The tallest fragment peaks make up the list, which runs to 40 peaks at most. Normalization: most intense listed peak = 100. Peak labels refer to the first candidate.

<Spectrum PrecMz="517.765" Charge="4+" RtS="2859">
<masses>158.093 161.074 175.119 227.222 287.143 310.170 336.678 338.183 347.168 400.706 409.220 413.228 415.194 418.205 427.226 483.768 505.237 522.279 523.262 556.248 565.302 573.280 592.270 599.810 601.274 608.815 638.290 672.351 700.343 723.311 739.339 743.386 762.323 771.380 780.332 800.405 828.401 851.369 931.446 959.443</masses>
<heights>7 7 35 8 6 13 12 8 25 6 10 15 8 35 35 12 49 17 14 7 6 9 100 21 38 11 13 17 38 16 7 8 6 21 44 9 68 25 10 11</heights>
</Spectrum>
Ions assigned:
158.09 y1-NH3
175.12 y1
310.17 b5 2+
338.18 y2
409.22 y3
418.21 y7-NH3 2+
427.23 b7 2+
483.77 b8 2+
522.28 b4
523.26 y4
565.30 b9 2+
599.81 b10-H2O 2+
608.82 b10 2+
638.29 y5
739.34 y6
Best match: RHEVPPHIYSITDNAYR
Probability: 99%
Monoisotopic mass: 2067.0286 Da
Matched intensity: 30%
Bond coverage: 12 of 16
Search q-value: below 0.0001
Source protein: Myosin-11a isoform X1 (myh11a, A0A8M9QFE6)
Residues: 146-162
Organism: Danio rerio

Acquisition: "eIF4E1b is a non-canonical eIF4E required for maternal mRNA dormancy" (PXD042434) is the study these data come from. Species sampled: Danio rerio. Proteins were subjected to digestion with trypsin. The method of fragmentation was HCD.